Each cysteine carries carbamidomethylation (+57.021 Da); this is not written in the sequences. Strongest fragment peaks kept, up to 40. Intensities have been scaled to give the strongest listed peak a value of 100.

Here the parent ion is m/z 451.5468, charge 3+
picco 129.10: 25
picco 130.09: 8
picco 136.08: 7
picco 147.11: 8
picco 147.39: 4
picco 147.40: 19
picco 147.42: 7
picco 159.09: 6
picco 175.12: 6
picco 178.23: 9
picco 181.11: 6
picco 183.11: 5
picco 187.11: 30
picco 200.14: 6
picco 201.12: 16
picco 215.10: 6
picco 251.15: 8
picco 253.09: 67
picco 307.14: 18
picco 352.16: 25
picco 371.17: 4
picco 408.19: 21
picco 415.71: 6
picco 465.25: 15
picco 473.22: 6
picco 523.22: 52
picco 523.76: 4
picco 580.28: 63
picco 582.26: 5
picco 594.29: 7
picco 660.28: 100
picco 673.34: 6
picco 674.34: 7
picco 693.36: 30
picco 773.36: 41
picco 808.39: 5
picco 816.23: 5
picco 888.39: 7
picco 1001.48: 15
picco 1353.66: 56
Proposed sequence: HDVLDLHDTCK 0.99
PTMs: only the fixed ones | Formula: C56H89N17O20S | Mass error: -0.4 ppm | Share of listed intensity explained: 75% | Neutral mass: 1351.619 Da | Residues the ladder does not order: H1-D2
Assigned peaks:
* 660.28 = y5
* 253.09 = b2
* 580.28 = b5
* 523.22 = y4
* 773.36 = y6
* 187.11 = int(DV-CO)
* 693.36 = b6
* 129.10 = y1-H2O
* 352.16 = b3
* 408.19 = y3
* 307.14 = y2
* 465.25 = b4
* 1001.48 = y8
* 251.15 = int(LH)
* 147.11 = y1
* 130.09 = y1-NH3
* 888.39 = y7
* 215.10 = int(DV)
* 415.71 = b7 2+
* 473.22 = b8 2+
* 523.76 = b9 2+

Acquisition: The study's record names Spodoptera frugiperda and Trichoplusia ni. Conditions of this sample: strain: High Five; material: cells; extract: tryptic peptides, high pH reversed-phase prefractionated; method: MaxQuant Andromeda peak list, HCD FTMS. Protein digestion was performed with trypsin. Fragment peaks have been charge-reduced to 1+ wherever their charge could be determined.